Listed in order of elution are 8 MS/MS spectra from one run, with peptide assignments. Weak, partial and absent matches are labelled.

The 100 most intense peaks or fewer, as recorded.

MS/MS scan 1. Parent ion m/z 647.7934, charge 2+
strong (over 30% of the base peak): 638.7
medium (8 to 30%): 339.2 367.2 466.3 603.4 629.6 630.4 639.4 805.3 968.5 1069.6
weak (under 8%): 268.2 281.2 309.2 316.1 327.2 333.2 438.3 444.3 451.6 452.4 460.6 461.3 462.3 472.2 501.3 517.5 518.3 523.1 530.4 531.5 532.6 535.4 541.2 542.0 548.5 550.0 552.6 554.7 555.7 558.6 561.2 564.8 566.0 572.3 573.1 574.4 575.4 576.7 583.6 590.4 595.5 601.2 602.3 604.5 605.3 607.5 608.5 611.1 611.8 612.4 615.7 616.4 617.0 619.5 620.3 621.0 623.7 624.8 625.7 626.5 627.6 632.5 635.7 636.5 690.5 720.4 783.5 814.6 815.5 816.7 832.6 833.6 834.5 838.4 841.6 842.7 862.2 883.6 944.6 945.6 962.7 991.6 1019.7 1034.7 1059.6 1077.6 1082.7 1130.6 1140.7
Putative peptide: (+26.02)-AGATYDDIEDAK 75%
Fragment matches: 333.2 -> y_3, 575.4 -> y_5, 805.3 -> y_7, 968.5 -> y_8, 1069.6 -> y_9, 1140.7 -> y_10, 327.2 -> b_4, 605.3 -> b_6, 720.4 -> b_7, 833.6 -> b_8, 1077.6 -> b_10, 444.3 -> y_4-H2O, 309.2 -> b_4-H2O, 472.2 -> b_5-H2O, 815.5 -> b_8-H2O, 1130.6 -> b_11-H2O, 638.7 -> p-H2O++, 816.7 -> b_8-H2O iso1

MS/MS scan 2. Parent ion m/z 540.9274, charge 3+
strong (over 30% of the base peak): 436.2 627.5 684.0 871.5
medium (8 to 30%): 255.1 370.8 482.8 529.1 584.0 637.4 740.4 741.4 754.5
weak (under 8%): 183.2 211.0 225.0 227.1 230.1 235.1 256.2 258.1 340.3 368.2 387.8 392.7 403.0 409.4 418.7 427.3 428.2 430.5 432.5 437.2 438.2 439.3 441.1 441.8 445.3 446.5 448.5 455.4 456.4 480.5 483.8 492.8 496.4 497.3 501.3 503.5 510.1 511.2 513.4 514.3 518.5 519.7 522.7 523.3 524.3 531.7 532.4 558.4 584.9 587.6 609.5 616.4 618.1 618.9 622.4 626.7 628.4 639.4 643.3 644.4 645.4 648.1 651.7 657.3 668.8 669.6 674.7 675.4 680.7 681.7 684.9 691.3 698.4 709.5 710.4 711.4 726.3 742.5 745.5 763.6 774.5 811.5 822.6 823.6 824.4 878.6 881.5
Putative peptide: (+26.02)-LDISSDSHPFYTGR 85%
Fragment matches: 496.4 -> y_4, 643.3 -> y_5, 740.4 -> y_6, 370.8 -> y_6++, 482.8 -> y_8++, 584.0 -> y_10++, 627.5 -> y_11++, 684.0 -> y_12++, 255.1 -> b_2, 368.2 -> b_3, 455.4 -> b_4, 657.3 -> b_6, 441.1 -> b_8++, 524.3 -> b_5-H2O, 227.1 -> a_2, 456.4 -> b_4 iso1, 497.3 -> y_4 iso1, 644.4 -> y_5 iso1

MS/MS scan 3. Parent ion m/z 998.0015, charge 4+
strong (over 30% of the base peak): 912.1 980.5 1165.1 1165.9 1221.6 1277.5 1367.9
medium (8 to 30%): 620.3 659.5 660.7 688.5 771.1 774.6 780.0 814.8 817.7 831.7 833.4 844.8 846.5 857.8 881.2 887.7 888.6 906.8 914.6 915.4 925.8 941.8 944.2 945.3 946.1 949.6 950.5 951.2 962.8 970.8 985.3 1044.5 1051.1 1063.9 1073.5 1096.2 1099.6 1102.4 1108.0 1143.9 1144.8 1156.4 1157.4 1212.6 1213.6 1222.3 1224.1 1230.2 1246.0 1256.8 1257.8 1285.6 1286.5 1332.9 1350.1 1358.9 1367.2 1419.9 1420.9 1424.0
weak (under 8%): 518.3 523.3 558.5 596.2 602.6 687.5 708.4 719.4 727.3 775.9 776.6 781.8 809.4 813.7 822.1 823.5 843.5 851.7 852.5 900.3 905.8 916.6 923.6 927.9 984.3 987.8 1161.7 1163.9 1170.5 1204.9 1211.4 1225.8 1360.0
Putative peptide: SSKPSEAGVGSGVIYQINNNSAYIVTNN(+0.98)HVIDGANEIR 35% or SSKPSEAGVGSGVIYQINNNSAYIVTN(+0.98)NHVIDGANEIR 30% or SSKPSEAGVGSGVIYQINNNSAYIVTNNHVIDGAN(+0.98)EIR 15%
The site of the modification is ambiguous.
Fragment matches for the leading candidate: 659.5 -> y_6, 1051.1 -> y_19++, 1108.0 -> y_20++, 1165.1 -> y_21++, 1221.6 -> y_22++, 1285.6 -> y_23++, 912.1 -> y_24+++, 1424.0 -> y_25++, 687.5 -> b_7, 843.5 -> b_9, 900.3 -> b_10, 1044.5 -> b_12, 1256.8 -> b_14, 774.6 -> b_16++ or y_7, 1367.2 -> y_24++ or b_27-H2O++, 1257.8 -> b_14 iso1

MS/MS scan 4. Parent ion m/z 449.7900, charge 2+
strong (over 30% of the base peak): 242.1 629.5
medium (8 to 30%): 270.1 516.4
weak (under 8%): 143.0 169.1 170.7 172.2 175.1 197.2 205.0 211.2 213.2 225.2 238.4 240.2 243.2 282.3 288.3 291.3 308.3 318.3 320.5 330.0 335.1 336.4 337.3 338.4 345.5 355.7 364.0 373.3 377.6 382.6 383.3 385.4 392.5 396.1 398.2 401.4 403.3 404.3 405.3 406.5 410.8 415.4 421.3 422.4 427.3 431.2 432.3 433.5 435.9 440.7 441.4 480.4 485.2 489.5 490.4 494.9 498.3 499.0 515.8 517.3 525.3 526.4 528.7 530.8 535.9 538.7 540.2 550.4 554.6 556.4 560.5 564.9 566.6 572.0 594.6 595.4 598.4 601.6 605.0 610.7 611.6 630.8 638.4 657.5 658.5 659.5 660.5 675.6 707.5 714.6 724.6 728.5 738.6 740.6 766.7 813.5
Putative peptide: (+57.02)-LVLDLIR 85%
Fragment matches: 401.4 -> y_3, 516.4 -> y_4, 629.5 -> y_5, 728.5 -> y_6, 270.1 -> b_2, 143.0 -> a_1, 242.1 -> a_2, 440.7 -> p-H2O++, 517.3 -> y_4 iso1

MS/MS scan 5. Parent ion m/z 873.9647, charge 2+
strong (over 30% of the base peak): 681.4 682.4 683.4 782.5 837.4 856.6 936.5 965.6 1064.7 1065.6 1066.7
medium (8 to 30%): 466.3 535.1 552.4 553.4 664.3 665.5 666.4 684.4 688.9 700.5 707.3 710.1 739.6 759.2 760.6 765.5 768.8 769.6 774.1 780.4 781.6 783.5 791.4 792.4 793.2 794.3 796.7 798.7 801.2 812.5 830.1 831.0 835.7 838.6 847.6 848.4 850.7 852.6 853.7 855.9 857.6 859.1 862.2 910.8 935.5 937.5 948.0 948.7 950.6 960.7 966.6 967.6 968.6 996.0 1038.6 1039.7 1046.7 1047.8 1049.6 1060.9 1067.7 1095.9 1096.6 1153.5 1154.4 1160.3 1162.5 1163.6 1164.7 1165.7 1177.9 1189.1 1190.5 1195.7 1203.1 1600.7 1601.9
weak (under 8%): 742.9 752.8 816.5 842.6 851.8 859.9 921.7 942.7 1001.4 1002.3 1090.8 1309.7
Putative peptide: (+26.02)-ALLNNMVQGVSQGYVK 70%
Fragment matches: 466.3 -> y_4, 681.4 -> y_6, 780.4 -> y_7, 837.4 -> y_8, 965.6 -> y_9, 1064.7 -> y_10, 1195.7 -> y_11, 1309.7 -> y_12, 552.4 -> b_5, 683.4 -> b_6, 782.5 -> b_7, 967.6 -> b_9, 1066.7 -> b_10, 1046.7 -> y_10-H2O, 816.5 -> y_15-H2O++, 665.5 -> b_6-H2O, 765.5 -> b_7-NH3, 950.6 -> b_9-NH3, 1049.6 -> b_10-NH3, 682.4 -> y_6 iso1, 684.4 -> b_6 iso1, 783.5 -> b_7 iso1, 838.6 -> y_8 iso1, 966.6 -> y_9 iso1, 968.6 -> b_9 iso1, 1047.8 -> y_10-H2O iso1, 1065.6 -> y_10 iso1, 1067.7 -> b_10 iso1

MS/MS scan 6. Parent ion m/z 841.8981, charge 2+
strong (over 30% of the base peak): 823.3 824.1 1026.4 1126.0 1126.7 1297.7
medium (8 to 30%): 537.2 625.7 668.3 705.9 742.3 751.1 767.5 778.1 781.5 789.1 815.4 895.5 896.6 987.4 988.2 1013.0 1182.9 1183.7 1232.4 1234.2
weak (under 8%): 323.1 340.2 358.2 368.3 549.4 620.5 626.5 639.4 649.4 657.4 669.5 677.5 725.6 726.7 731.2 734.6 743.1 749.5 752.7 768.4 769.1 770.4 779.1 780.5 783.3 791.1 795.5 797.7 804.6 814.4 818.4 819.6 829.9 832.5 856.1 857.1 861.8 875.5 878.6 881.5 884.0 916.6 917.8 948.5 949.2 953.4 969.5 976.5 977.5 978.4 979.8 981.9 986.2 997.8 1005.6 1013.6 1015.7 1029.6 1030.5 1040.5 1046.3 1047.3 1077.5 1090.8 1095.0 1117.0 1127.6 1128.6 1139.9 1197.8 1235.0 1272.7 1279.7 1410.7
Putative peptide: AGGSIN(+0.98)GVMNLMNEFK 95%
Fragment matches: 537.2 -> y_4, 668.3 -> y_5, 781.5 -> y_6, 895.5 -> y_7, 1026.4 -> y_8, 1126.0 -> y_9, 1182.9 -> y_10, 1297.7 -> y_11, 1410.7 -> y_12, 705.9 -> y_12++, 778.1 -> y_14++, 657.4 -> b_8, 1015.7 -> b_11, 1279.7 -> y_11-H2O, 368.3 -> b_5-H2O, 639.4 -> b_8-H2O, 770.4 -> b_9-H2O, 1128.6 -> b_12-H2O, 896.6 -> y_7 iso1, 1183.7 -> y_10 iso1

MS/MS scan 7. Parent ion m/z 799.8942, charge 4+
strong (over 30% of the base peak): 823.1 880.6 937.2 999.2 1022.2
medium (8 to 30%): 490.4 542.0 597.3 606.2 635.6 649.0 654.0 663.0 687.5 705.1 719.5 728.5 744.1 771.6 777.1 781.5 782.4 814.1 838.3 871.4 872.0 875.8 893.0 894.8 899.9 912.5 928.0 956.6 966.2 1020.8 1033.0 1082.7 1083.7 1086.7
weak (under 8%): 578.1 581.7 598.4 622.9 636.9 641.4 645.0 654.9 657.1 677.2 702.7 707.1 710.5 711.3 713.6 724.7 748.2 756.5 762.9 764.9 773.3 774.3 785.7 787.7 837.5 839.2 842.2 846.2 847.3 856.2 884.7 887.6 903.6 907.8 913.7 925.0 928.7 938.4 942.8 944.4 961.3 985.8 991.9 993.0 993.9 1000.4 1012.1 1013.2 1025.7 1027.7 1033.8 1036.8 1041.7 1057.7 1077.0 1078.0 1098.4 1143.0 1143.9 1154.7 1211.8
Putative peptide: STEDR(+10.01)EALLEGLLDGTIDC(+57.02)IATDHAPHAR(+10.01) 99%
Fragment matches: 490.4 -> y_4, 687.5 -> y_12++, 744.1 -> y_13++, 823.1 -> y_15++, 880.6 -> y_16++, 937.2 -> y_17++, 1022.2 -> y_19++, 1086.7 -> y_20++, 1154.7 -> b_10, 606.2 -> b_11++, 719.5 -> b_13++, 777.1 -> b_14++, 663.0 -> b_12++ or y_18+++, 912.5 -> b_8 or b_17++

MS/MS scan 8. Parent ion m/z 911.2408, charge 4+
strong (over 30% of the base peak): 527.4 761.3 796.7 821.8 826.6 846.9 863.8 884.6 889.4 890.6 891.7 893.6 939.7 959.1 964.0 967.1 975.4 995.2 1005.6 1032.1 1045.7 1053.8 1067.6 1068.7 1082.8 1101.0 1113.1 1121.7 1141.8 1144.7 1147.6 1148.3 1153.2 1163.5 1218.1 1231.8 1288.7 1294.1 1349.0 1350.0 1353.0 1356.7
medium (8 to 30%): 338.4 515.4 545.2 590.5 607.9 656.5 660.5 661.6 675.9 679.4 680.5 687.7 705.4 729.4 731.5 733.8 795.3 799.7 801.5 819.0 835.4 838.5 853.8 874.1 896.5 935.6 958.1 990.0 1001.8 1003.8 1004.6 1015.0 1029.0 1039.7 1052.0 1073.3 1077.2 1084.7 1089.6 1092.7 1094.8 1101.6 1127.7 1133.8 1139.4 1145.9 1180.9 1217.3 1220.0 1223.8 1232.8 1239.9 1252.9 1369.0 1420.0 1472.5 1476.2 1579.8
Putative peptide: DFVNALPTLPDSK(+8.01)EVESVIC(+57.02)APAIQLDALTTAVK(+8.01) 90%
Fragment matches: 527.4 -> y_5, 826.6 -> y_8, 939.7 -> y_9, 1067.6 -> y_10, 1180.9 -> y_11, 1349.0 -> y_13, 1420.0 -> y_14, 1579.8 -> y_15, 896.5 -> y_17++, 995.2 -> y_28+++, 1127.7 -> y_32+++, 660.5 -> b_6, 975.4 -> b_18++, 1032.1 -> b_19++, 1147.6 -> b_21++, 1231.8 -> b_23++, 1350.0 -> y_13 iso1

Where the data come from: Sampled organism(s): Staphylococcus aureus subsp. aureus str. Newman. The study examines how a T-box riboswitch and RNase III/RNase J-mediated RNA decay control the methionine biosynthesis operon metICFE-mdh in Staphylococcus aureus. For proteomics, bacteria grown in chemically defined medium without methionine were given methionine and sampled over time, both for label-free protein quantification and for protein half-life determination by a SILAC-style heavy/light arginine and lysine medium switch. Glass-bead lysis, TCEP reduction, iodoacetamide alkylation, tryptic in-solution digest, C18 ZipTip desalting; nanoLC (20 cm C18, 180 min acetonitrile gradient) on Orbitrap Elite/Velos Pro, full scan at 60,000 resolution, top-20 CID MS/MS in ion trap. Proteolytic enzyme: trypsin. MS2 fragmentation method: CID. Expect fragment mass errors of up to 0.5 m/z.